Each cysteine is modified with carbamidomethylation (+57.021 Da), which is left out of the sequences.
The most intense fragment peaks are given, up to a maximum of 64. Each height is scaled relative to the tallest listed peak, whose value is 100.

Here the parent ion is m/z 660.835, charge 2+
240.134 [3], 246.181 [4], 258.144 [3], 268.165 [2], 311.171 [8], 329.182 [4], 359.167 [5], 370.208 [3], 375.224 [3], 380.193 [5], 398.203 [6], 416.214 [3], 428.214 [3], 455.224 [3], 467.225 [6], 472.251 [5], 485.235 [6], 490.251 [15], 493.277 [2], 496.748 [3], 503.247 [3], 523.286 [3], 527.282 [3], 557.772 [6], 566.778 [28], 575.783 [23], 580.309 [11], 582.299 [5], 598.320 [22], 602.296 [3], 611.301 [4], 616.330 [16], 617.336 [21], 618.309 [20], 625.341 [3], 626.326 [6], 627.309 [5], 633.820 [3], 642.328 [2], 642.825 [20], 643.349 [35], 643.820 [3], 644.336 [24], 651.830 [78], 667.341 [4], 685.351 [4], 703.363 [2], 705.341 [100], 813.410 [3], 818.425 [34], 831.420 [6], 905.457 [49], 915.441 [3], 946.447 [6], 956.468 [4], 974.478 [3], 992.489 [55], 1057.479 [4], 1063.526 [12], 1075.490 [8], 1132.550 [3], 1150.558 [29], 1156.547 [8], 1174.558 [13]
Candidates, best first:
1. VASASSLSQDEVK, probability 0.99
Modifications: none; Calculated monoisotopic mass: 1319.6569 Da; Explained intensity: 75%; Backbone bonds with an ion: 12 of 12; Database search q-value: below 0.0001; Species: Staphylococcus aureus; Measured neutral mass: 1319.655 Da; Residues whose order the peaks leave open: none
Peak annotations:
  240.134 b(3)-H2O
  246.181 y(2)
  258.144 b(3)
  311.171 b(4)-H2O
  329.182 b(4)
  375.224 y(3)
  398.203 b(5)-H2O
  416.214 b(5)
  485.235 b(6)-H2O
  490.251 y(4)
  496.748 y(9)++
  503.247 b(6)
  566.778 y(11)-H2O++
  575.783 y(11)++
  598.320 b(7)-H2O
  602.296 y(12)-H2O++
  611.301 y(12)++
  616.330 b(7)
  618.309 y(5)
  651.830 p-H2O++
  685.351 b(8)-H2O
  703.363 b(8)
  705.341 y(6)
  813.410 b(9)-H2O
  818.425 y(7)
  831.420 b(9)
  905.457 y(8)
  946.447 b(10)
  974.478 y(9)-H2O
  992.489 y(9)
  1057.479 b(11)-H2O
  1063.526 y(10)
  1075.490 b(11)
  1132.550 y(11)-H2O
  1150.558 y(11)
  1156.547 b(12)-H2O
  1174.558 b(12)

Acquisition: This one is from Staphylococcus aureus. Recorded for this sample: strain: USA300 JE2; material: cells; medium: tryptic soy agar with 100 mM MgCl2; time: 24 h growth; extract: streptavidin enrichment of probe-labelled proteins. Peptides were generated by digestion with trypsin. The mass spectrometer used was LTQ Orbitrap, with CID as the fragmentation method.